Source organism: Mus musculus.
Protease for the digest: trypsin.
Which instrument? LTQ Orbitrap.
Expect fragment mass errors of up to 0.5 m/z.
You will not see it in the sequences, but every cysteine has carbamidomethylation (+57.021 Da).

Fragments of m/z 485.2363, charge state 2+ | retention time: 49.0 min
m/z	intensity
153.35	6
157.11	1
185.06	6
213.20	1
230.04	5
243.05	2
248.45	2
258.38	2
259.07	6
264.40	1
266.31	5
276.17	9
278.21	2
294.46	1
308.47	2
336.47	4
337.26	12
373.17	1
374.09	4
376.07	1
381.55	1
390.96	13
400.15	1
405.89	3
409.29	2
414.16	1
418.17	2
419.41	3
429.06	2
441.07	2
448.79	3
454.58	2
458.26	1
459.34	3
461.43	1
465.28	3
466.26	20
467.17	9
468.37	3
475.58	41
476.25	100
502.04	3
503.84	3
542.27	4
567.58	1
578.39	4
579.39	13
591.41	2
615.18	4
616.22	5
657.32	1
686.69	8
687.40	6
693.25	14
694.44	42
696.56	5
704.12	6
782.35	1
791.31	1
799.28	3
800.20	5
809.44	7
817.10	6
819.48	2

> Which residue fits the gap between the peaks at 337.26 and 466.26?
Spacing 129.00 -> glutamate (E), residue mass 129.04.

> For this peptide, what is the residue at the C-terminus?
Lysine, symbol K.

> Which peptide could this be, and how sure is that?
{"CDDLEALK(+6.02)": 0.99}

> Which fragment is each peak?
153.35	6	?
157.11	1	?
185.06	6	?
213.20	1	?
230.04	5	?
243.05	2	?
248.45	2	?
258.38	2	?
259.07	6	?
264.40	1	?
266.31	5	y2
276.17	9	b2
278.21	2	?
294.46	1	?
308.47	2	?
336.47	4	?
337.26	12	y3
373.17	1	?
374.09	4	?
376.07	1	?
381.55	1	?
390.96	13	b3
400.15	1	?
405.89	3	?
409.29	2	?
414.16	1	?
418.17	2	?
419.41	3	?
429.06	2	?
441.07	2	?
448.79	3	?
454.58	2	?
458.26	1	?
459.34	3	?
461.43	1	?
465.28	3	?
466.26	20	y4
467.17	9	?
468.37	3	?
475.58	41	?
476.25	100	precursor-H2O²⁺
502.04	3	?
503.84	3	?
542.27	4	?
567.58	1	?
578.39	4	?
579.39	13	y5
591.41	2	?
615.18	4	b5-H2O
616.22	5	?
657.32	1	?
686.69	8	?
687.40	6	?
693.25	14	?
694.44	42	y6
696.56	5	?
704.12	6	b6
782.35	1	?
791.31	1	?
799.28	3	b7-H2O
800.20	5	?
809.44	7	y7
817.10	6	?
819.48	2	?

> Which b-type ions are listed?
b2, b3 and b6.

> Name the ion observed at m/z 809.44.
The identity of the m/z 809.44 peak is y7: the last 7 residues (DDLEALK), charge 1+.

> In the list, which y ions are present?
y2, y3, y4, y5, y6 and y7.

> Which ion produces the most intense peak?
Peak m/z 476.25 -> precursor-H2O²⁺: the whole peptide after loss of water.